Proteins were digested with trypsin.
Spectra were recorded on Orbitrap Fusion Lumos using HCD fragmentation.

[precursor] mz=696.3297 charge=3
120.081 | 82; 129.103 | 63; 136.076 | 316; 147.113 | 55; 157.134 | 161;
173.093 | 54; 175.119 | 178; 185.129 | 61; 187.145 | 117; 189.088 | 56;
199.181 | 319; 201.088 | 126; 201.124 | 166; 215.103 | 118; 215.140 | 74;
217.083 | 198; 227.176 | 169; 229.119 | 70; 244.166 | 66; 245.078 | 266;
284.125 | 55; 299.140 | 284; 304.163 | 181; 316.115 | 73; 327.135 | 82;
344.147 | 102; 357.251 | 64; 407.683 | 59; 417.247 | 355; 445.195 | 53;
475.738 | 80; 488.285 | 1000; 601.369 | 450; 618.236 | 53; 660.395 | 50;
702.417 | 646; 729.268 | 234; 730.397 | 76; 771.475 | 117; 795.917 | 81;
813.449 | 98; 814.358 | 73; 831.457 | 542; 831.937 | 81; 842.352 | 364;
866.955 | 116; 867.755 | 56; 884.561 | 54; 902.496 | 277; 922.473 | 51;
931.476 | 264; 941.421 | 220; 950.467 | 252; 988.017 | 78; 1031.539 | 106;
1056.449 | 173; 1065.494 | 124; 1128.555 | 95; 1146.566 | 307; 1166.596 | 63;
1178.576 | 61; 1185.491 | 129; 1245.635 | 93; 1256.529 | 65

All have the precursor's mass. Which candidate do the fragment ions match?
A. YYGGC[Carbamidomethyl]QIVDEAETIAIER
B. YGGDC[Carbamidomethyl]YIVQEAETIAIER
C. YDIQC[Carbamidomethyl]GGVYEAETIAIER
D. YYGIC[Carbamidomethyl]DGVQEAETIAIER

It's A: YYGGC[Carbamidomethyl]QIVDEAETIAIER.

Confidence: almost certain
What each peak is: 175.119 y1, 304.163 y2, 417.247 y3, 488.285 y4, 601.369 y5, 702.417 y6, 831.457 y7, 902.496 y8, 1031.539 y9, 1146.566 y10, 1245.635 y11, 327.135 b2, 729.268 b6, 842.352 b7, 941.421 b8, 1056.449 b9, 1185.491 b10, 1256.529 b11, 813.449 y7-H2O, 1128.555 y10-H2O, 299.140 a2, 814.358 a7, 157.134 IA-CO internal, 173.093 EA-CO internal, 185.129 IA internal, 187.145 TI-CO internal, 201.088 EA internal, 215.103 VD internal, 215.140 TI internal, 217.083 DE-CO internal, 245.078 DE internal, 316.115 DEA internal, 344.147 VDE internal, 136.076 immonium Y